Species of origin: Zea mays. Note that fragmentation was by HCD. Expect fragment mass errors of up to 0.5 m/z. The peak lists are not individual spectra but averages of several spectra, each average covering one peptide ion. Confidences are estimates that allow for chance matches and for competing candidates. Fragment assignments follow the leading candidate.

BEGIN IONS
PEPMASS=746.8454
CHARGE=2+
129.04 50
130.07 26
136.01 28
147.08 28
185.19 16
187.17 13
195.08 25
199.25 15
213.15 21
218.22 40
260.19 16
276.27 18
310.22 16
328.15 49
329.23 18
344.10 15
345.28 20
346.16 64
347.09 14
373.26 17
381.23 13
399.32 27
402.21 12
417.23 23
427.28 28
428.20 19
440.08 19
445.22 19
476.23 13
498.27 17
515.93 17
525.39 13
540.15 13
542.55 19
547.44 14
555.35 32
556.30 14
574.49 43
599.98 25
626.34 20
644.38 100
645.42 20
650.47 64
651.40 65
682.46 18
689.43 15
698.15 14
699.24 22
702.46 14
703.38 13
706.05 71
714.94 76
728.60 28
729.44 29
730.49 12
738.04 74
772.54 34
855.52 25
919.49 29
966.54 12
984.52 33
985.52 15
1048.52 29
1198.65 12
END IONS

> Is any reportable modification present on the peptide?
The answer is yes: oxidation on M6.

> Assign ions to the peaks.
644.38 -> y6; 738.04 -> precursor-H2O^2; 346.16 -> b3; 328.15 -> b3-H2O; 574.49 -> y10^2; 218.22 -> y2; 772.54 -> y7; 1048.52 -> y9; 919.49 -> y8; 147.08 -> y1; 427.28 -> b4-H2O; 417.23 -> a4; 213.15 -> b2-H2O; 645.42 -> y6 13C; 626.34 -> y6-H2O; 445.22 -> b4; 682.46 -> y12^2; 547.44 -> y5; 476.23 -> y4

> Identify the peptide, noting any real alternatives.
1. ETDVEM[Oxidation]KPAEEAK: 0.99

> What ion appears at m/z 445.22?
m/z 445.22 is identified as b4, representing the first 4 residues (ETDV), charge 1+.

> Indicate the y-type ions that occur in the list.
y1, y2, y4, y5, y6, y7, y8, y9, y10 and y12.